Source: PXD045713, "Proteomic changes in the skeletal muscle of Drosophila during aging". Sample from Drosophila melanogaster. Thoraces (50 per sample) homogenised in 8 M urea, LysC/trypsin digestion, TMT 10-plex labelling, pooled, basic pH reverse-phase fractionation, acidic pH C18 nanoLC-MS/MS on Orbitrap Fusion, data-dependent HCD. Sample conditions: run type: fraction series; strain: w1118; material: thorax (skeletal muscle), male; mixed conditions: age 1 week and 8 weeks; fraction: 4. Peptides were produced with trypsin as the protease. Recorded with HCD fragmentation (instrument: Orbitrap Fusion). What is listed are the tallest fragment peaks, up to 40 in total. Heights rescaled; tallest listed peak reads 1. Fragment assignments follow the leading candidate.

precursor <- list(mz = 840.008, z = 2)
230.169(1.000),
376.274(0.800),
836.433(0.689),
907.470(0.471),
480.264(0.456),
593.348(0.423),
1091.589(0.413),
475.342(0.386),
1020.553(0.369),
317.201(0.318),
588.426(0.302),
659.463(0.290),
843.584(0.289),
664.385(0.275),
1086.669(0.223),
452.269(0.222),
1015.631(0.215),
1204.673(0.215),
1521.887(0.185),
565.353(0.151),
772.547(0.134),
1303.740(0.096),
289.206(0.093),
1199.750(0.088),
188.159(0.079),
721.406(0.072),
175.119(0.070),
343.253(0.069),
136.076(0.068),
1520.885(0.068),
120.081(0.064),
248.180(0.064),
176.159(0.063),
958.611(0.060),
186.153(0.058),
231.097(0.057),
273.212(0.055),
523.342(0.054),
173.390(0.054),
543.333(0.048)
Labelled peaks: 136.076 -> imm(Y), 230.169 -> whole tag, 289.206 -> a1, 317.201 -> b1, 376.274 -> y1, 452.269 -> a2, 475.342 -> y2, 480.264 -> b2, 565.353 -> a3, 588.426 -> y3, 593.348 -> b3, 659.463 -> y4, 664.385 -> b4, 721.406 -> b5, 772.547 -> y5, 836.433 -> b6, 843.584 -> y6, 907.470 -> b7, 958.611 -> y7, 1015.631 -> y8, 1020.553 -> b8, 1086.669 -> y9, 1091.589 -> b9, 1199.750 -> y10, 1204.673 -> b10, 1303.740 -> b11
Suggested sequence: [TMT6plex]-SYLAGDALALVK[TMT6plex] [99%]
Modified residues: a TMT 6/10/11-plex tag on the N-terminus and a TMT 6/10/11-plex tag on K12; Elemental formula: C72[13C]8H133N15[15N]2O21; Monoisotopic mass: 1678.0071 Da; Intensity explained: 89%; Backbone bonds with an ion: 11 of 11; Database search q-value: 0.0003; Protein match: Integrase catalytic domain-containing protein (ORF, V9GZW9); Residues: 23-34; Precursor neutral mass: 1678.001 Da; Order taken from the database: none